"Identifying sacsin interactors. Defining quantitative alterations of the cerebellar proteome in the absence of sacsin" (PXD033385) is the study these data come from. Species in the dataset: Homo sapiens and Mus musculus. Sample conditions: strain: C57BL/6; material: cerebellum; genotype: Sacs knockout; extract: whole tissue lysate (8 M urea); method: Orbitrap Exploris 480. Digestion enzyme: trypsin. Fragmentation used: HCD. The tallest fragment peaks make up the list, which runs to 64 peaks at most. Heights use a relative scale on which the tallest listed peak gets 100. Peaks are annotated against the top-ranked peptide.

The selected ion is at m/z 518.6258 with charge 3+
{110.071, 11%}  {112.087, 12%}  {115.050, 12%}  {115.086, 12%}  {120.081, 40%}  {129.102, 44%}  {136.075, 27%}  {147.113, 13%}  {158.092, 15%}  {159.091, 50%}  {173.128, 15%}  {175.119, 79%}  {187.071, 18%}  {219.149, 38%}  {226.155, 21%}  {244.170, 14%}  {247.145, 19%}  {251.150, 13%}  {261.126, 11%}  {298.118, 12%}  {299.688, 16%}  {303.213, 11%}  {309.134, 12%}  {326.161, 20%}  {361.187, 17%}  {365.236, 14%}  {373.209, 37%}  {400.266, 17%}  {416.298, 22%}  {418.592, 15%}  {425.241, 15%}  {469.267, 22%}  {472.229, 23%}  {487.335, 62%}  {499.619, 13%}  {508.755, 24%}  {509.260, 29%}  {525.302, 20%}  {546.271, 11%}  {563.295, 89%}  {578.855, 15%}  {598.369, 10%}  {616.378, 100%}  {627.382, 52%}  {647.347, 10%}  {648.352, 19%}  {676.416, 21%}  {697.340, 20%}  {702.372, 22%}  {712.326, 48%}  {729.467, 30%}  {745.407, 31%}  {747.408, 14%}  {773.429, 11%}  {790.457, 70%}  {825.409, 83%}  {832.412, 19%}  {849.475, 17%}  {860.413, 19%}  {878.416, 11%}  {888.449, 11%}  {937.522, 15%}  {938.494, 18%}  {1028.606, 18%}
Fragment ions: 175.119 (y1) | 303.213 (y2) | 416.298 (y3) | 487.335 (y4) | 244.170 (y4^2) | 616.378 (y5) | 729.467 (y6) | 365.236 (y6^2) | 1028.606 (y9) | 578.855 (y10^2) | 627.382 (y11^2) | 499.619 (y14^3) | 115.050 (b2) | 712.326 (b8) | 825.409 (b9) | 938.494 (b10) | 158.092 (y1-17) | 598.369 (y5-18) | 299.688 (y5-18^2) | 525.302 (int PKGEL) | 112.087 (Imm-R-17)
Suggested sequence: GGGEPKGELLEAIKR (very strong, 99%)
Precursor error: -1.1 ppm
Share of listed intensity explained: 40%
Bonds covered: 12 of 14
Measured neutral mass: 1552.856 Da
Residues the ladder does not order: G3-E4, G7-E8
Looks chimeric with: VFNLYPRK/2 at m/z 518.80, with 147.113 (y1) | 247.145 (b2) | 361.187 (b3) | 400.266 (y3) | 676.416 (y5) | 790.457 (y6) | 937.522 (y7)